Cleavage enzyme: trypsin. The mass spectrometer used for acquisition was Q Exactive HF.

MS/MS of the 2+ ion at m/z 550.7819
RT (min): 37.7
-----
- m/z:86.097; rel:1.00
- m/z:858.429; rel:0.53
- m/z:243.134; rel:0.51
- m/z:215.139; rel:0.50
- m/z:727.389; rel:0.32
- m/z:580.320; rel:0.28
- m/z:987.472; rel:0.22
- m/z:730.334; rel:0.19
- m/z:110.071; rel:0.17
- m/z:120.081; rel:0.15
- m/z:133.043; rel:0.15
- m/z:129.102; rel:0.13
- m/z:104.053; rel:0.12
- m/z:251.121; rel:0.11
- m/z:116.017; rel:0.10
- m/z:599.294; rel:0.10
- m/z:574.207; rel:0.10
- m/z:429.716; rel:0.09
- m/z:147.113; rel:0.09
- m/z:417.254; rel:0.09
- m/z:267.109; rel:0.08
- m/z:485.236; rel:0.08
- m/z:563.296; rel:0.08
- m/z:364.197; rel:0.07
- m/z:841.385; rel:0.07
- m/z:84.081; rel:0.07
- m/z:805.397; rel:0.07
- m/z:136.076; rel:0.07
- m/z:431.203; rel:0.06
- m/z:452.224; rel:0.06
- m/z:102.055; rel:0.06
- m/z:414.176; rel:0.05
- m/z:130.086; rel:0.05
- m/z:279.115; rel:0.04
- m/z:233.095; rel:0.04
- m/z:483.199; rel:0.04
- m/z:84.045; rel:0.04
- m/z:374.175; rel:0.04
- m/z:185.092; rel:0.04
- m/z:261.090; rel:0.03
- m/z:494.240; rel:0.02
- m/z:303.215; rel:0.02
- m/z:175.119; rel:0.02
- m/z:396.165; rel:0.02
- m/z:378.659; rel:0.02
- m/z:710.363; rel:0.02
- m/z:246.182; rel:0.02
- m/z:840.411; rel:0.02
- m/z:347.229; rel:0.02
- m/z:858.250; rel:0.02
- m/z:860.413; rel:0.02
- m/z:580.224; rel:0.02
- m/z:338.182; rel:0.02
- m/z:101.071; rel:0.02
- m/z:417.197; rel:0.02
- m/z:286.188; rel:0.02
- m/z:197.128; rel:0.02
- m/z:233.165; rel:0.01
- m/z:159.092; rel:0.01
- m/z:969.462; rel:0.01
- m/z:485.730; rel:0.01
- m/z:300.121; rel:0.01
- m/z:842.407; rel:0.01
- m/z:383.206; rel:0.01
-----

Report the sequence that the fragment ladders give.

Converting the precursor at m/z 550.7819 (2+) to neutral mass gives 1099.549 Da.

y ions read from the C-terminal end; the starting point is water plus a proton (19.018):
y1 147.113: +128.095 = K
y2 303.215: +156.102 = R
y3 417.254: +114.039 = N
y4 580.320: +163.066 = Y
y5 727.389: +147.069 = F
y6 858.429: +131.040 = M
y7 987.472: +129.043 = E
Delta (MH+ - last y): 113.08 = L/I

b series, reading in from the N-terminus, initial value a proton (1.007):
b2 243.134: +242.127 = a gap that may be E + L/I, or K + N (this step gives no order)
b3 374.175: +131.041 = M

Spectrum assigned to IEMFYNRK (calc. 1099.548 Da). The mass differences alone cannot distinguish L from I.

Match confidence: confident
Fragment annotation: 147.113 is y1; 303.215 is y2; 417.254 is y3; 580.320 is y4; 727.389 is y5; 364.197 is y5²⁺; 858.429 is y6; 429.716 is y6²⁺; 987.472 is y7; 494.240 is y7²⁺; 243.134 is b2; 374.175 is b3; 129.102 is y1-H2O; 130.086 is y1-NH3; 286.188 is y2-NH3; 563.296 is y4-NH3; 710.363 is y5-NH3; 969.462 is y7-H2O; 485.236 is y7-H2O²⁺; 485.730 is y7-NH3²⁺; 215.139 is a2; 233.095 is internal-EM-CO; 251.121 is internal-MF-CO; 261.090 is internal-EM; 279.115 is internal-MF; 84.045 is imm. E-H2O; 84.081 is imm. K-NH3; 86.097 is imm. L/I; 102.055 is imm. E; 104.053 is imm. M; 120.081 is imm. F; 136.076 is imm. Y